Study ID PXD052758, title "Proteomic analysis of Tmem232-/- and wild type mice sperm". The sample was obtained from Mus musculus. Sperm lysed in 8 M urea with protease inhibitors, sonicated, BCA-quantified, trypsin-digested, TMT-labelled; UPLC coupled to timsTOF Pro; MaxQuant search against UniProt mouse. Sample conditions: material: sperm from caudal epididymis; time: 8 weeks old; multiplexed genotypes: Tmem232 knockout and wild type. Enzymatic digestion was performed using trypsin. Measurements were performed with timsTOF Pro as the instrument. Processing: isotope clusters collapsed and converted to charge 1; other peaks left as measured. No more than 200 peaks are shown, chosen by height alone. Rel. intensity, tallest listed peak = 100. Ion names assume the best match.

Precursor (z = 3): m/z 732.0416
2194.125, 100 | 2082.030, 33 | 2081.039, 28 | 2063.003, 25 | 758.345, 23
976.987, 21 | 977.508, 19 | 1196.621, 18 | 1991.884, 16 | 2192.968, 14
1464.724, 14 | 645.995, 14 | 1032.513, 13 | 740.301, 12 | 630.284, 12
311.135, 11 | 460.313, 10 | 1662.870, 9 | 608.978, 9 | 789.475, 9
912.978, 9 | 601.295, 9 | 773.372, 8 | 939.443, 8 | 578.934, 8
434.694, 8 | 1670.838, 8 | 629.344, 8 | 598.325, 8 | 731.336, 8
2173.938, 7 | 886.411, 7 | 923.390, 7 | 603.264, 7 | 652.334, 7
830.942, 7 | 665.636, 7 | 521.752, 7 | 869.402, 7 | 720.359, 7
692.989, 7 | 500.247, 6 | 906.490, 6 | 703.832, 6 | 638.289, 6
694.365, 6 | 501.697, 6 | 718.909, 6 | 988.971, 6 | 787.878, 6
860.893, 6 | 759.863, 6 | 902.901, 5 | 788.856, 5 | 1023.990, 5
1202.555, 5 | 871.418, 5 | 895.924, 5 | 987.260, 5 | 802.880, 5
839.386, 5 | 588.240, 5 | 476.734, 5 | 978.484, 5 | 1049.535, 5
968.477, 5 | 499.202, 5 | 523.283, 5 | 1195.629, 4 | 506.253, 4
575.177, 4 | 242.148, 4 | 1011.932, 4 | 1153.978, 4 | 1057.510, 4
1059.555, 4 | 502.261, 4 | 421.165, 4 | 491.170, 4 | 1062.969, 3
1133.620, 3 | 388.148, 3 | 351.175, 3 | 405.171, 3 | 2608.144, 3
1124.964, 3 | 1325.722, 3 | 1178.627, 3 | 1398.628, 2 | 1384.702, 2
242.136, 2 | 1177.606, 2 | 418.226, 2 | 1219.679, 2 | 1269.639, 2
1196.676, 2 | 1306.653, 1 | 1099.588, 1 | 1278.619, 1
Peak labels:
460.313  y4
789.475  y7
1195.629  y11
598.325  y11 2+
830.942  y15 2+
976.987  y17 2+
2081.039  y18
242.148  b2
758.345  b6
871.418  b7
500.247  b8 2+
759.863  b13 2+
1177.606  y11-H2O
1178.627  y11-NH3
1306.653  y12-NH3
968.477  y17-NH3 2+
2063.003  y18-H2O
1032.513  y18-NH3 2+
2082.030  y18 iso1
Best hit: IQEYSHLQPGDHLTDVTLK
Match confidence: 0.99
Runners-up: none close
PTMs: none | Molecular formula: C97H152N26O32 | Theoretical neutral mass: 2193.1066 Da | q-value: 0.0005 | Source protein: Lysine--tRNA ligase (Kars1, Q99MN1) | Protein's organism: Mus musculus | Neutral mass: 2193.103 Da | Cleavage: one end was not made by the enzyme | Residues the ladder does not order: E3-Y4, S5-H6, P9-H12, T14-D15, V16-K19